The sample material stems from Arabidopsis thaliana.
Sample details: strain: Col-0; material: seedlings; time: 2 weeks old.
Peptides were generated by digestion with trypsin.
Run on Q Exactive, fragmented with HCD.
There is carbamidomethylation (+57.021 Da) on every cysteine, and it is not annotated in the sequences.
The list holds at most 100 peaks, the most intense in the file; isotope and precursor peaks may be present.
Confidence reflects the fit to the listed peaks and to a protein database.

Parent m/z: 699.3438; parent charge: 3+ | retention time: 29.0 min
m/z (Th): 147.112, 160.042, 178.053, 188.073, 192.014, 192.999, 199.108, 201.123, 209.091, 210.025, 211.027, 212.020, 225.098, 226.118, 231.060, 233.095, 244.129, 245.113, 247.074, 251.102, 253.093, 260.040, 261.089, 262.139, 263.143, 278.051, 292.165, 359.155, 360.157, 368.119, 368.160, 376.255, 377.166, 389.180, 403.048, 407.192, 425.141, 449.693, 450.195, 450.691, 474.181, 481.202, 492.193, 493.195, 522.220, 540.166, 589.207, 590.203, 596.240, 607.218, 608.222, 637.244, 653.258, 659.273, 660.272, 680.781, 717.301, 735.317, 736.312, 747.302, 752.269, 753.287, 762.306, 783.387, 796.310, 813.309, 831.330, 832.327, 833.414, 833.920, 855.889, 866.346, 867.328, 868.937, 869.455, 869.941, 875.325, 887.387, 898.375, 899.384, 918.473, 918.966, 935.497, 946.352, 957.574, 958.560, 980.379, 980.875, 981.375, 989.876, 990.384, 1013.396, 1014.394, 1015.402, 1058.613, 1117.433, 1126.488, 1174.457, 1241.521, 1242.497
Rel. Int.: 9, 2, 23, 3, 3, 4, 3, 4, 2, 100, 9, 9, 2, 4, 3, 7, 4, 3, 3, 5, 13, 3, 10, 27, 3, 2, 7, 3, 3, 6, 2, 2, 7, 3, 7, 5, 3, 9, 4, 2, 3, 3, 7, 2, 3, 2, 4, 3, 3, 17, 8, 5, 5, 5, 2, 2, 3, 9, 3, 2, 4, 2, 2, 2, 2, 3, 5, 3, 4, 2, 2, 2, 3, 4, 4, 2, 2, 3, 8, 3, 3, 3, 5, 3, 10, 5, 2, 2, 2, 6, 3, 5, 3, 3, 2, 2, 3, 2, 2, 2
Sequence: MEVATDEDFTPIKQDTKK
Confidence: probable, 90%
Mods: none
Chemical formula: C90H146N22O33S
Monoisotopic mass: 2095.0143 Da
Error: -2.3 ppm
Share of listed intensity explained: 10%
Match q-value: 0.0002
Measured neutral mass: 2095.010 Da
Residues whose order the peaks leave open: M1-E2, T5-F9, P11-D15, T16-K17
Identified fragments:
147.112  y1
376.255  y3
957.574  y8
1058.613  y9
833.414  y14²⁺
868.937  y15²⁺
918.473  y16²⁺
261.089  b2
360.157  b3
233.095  a2
833.920  y14²⁺ iso1